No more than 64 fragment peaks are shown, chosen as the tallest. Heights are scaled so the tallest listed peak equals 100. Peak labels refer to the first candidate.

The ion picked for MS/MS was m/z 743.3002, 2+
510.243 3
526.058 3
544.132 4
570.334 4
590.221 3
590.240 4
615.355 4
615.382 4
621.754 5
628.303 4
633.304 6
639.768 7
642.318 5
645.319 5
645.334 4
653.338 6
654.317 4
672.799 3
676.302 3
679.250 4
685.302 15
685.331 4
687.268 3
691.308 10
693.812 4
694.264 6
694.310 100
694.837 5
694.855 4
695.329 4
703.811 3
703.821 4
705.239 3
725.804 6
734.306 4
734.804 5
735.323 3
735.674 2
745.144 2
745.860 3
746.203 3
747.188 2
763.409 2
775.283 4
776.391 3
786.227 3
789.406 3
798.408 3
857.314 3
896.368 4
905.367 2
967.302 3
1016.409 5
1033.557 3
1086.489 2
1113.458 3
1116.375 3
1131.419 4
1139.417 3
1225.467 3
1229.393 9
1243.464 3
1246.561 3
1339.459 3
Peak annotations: 590.221 = y4; 705.239 = y5 +D; 1229.393 = y9; 679.250 = y10++ +K; 896.368 = b7; 1139.417 = b8 +Y[Phospho]; 1339.459 = b10 +AE; 967.302 = y7-H2O; 1016.409 = y8-H3PO4; 1131.419 = y9-H3PO4; 798.408 = b7-H3PO4; 694.310 = precursor-H3PO4++; 734.306 = precursor-H2O++; 526.058 = internal S[Phospho]DY[Phospho]; 734.804 = precursor-H2O++ 13C
Putative peptide: KKDELS[Phospho]DY[Phospho]AEK
Chance of being right: 99%
Also possible: none
Modifications: phosphorylation on S6 and phosphorylation on Y8 | Calculated mass: 1484.5837 Da | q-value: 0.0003 | From protein: Transcriptional regulator ATRX (ATRX, P46100) | Observed mass: 1484.586 Da | Stretches of unproven order: D3-S6, A9-E10

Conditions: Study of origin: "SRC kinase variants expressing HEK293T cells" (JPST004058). organism=Homo sapiens. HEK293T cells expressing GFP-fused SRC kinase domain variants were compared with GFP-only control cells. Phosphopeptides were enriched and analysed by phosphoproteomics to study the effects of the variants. Experimental condition: strain: HEK293T; material: cell lysate; extract: TiO2 phosphopeptide enrichment. Proteins were proteolysed with trypsin.